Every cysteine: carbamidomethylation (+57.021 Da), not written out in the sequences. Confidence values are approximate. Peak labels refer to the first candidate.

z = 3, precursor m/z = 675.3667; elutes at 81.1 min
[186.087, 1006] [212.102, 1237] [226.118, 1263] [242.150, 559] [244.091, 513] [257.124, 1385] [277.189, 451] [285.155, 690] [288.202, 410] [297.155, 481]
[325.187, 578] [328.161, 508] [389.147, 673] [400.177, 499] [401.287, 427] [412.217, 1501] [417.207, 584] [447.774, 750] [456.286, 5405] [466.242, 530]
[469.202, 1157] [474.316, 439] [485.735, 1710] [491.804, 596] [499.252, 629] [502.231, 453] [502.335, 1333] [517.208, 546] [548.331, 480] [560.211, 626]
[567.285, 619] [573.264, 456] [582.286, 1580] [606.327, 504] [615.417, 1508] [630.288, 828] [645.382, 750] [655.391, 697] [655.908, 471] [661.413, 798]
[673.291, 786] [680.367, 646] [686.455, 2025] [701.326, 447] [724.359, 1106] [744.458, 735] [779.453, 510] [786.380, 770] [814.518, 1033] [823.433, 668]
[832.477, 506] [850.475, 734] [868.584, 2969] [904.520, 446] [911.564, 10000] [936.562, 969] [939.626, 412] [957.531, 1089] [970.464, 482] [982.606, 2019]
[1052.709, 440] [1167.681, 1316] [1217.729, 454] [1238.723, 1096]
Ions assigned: 288.202 y2 +LR, 401.287 y3 +L, 502.335 y4 +T, 615.417 y5 +L, 686.455 y6 +A, 814.518 y7 +Q, 911.564 y8 +P, 456.286 y8++, 982.606 y9 +A, 491.804 y9++, 1167.681 y11 +GQ, 1238.723 y12 +A, 285.155 b2 +(+43.01)-IQ, 400.177 b3 +D, 560.211 b4 +C, 673.291 b5 +L, 786.380 b6 +L, 447.774 y8-NH3++, 186.087 internal GQ, 226.118 internal PQ, 242.150 internal LAG, 244.091 internal QD, 257.124 internal AGQ, 297.155 internal QAP, 328.161 internal AGQA, 389.147 internal DCL, 502.231 internal DCLL, 517.208 internal QDCL
Assignment: (+43.01)-IQDCLLAGQAPQALTLLR
Probability correct: 99%
Alternatives: -
Modifications: carbamylation on the N-terminus | Calculated monoisotopic mass: 2023.0884 Da | Precursor error: -5.0 ppm | Intensity explained: 57% | Cleavages seen: 14 of 17 | Taxon: Homo sapiens | Residues the ladder does not order: I1-Q2, G8-Q9, L17-R18

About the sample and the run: The sample was sourced from Homo sapiens. The study examines how HER2-positive BT-474 breast cancer cells respond to the kinase inhibitor lapatinib and how kinome reprogramming and signalling rewiring arise in an established lapatinib-resistant cell line model. Proteome, kinome and phosphoproteome were profiled by mass spectrometry in three biological replicates. Sample details: strain: BT-474; material: cultured breast cancer cells; extract: full proteome, hydrophilic strong anion exchange fractionation; fraction: 4. The proteins were cleaved with trypsin. Frag. method: HCD.